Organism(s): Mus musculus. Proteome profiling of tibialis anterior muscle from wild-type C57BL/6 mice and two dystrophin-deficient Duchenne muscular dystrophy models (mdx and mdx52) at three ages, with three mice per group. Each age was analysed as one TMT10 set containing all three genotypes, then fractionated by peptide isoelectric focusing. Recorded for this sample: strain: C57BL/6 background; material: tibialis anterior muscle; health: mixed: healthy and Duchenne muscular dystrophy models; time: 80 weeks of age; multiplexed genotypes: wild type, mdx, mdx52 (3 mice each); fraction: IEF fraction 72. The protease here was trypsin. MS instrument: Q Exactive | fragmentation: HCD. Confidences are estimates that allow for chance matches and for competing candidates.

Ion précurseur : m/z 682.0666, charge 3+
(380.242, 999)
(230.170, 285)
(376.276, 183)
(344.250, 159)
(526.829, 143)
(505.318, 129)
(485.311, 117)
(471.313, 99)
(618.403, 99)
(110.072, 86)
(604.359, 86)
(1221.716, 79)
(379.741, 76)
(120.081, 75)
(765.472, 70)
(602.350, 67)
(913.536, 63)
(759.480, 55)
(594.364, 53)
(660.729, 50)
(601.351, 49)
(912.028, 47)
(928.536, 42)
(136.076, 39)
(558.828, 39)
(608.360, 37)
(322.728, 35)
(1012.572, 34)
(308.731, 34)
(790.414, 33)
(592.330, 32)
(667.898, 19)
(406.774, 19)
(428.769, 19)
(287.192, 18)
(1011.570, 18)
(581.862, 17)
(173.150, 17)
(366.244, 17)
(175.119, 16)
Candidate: [TMT6plex]-GK[TMT6plex]DPLM[Oxidation]YFIEK[TMT6plex], 99%
Modifications: a TMT 6/10/11-plex tag on the N-terminus, a TMT 6/10/11-plex tag on K2, oxidation on M6 and a TMT 6/10/11-plex tag on K11 | Error: +4.7 ppm | Explained intensity: 66% | Backbone bonds with an ion: 10 of 10 | Organism: Mus musculus | Order not shown by the fragments: none
Interpreted peaks:
120.081	imm(F)
136.076	imm(Y)
230.170	whole tag
287.192	b1
322.728	b2(2+)
376.276	y1
380.242	b3(2+)
428.769	b4(2+)
485.311	b5(2+)
505.318	y2
558.828	b6(2+)
618.403	y3
660.729	p-CH4SO(3+)
759.480	b3
765.472	y4
928.536	y5
1011.570	y6-CH4SO
1221.716	y8-CH4SO